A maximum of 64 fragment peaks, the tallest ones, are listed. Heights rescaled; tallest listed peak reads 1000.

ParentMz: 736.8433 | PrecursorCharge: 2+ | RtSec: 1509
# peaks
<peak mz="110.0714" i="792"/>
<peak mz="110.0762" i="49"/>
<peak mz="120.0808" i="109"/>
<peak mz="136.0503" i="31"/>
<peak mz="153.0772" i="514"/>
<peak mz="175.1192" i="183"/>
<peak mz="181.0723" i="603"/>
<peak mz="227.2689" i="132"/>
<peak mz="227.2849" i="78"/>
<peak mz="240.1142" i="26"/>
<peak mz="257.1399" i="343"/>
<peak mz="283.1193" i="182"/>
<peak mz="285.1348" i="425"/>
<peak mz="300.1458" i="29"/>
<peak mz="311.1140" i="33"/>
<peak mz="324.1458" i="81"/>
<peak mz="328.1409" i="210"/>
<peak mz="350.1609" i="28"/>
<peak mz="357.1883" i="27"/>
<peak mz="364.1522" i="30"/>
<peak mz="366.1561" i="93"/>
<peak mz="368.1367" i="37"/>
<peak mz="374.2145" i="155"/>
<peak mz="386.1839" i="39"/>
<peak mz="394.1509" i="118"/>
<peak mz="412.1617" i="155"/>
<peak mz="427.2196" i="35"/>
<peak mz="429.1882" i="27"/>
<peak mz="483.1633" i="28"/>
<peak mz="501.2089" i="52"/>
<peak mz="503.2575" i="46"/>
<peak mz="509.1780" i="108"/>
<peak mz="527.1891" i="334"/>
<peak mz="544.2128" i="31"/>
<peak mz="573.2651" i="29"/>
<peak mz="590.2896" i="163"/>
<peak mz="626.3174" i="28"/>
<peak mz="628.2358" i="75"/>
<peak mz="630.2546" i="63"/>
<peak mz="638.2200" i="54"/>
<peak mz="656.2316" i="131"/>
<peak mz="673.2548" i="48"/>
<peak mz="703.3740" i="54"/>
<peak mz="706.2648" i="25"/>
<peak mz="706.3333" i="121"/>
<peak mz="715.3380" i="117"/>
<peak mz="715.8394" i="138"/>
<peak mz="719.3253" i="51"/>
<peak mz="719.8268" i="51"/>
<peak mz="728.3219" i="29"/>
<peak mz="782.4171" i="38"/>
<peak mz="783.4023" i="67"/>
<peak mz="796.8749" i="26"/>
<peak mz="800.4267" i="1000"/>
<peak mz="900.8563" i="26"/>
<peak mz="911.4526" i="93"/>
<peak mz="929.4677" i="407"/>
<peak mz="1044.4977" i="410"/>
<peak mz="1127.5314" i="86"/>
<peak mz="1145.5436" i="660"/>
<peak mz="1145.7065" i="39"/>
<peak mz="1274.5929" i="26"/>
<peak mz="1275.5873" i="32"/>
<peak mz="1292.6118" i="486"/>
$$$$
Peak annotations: 175.1192 = y1; 374.2145 = y3; 503.2575 = y4; 590.2896 = y5; 703.3740 = y6; 800.4267 = y7; 929.4677 = y8; 1044.4977 = y9; 1145.5436 = y10; 1292.6118 = y11; 181.0723 = b1; 328.1409 = b2; 429.1882 = b3; 544.2128 = b4; 673.2548 = b5; 357.1883 = y3-NH3; 782.4171 = y7-H2O; 783.4023 = y7-NH3; 911.4526 = y8-H2O; 1127.5314 = y10-H2O; 1274.5929 = y11-H2O; 1275.5873 = y11-NH3; 153.0772 = a1; 300.1458 = a2; 728.3219 = p-NH3^2; 364.1522 = int FTD; 427.2196 = int EPIS; 626.3174 = int PISEAQ; 110.0714 = Imm-H; 120.0808 = Imm-F
Potential peptides: {"(carb)-HFTDEPISEAQR": "90%"}
Mods: carbamylation on the N-terminus
Calculated monoisotopic mass: 1471.6692 Da
Precursor mass error: +2.0 ppm
Intensity explained: 66%
Cleavages seen: 10 of 11
Observed mass: 1471.672 Da
Order not fixed by the main ion series: A10-Q11

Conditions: Enzyme: trypsin. The fragments were produced by HCD.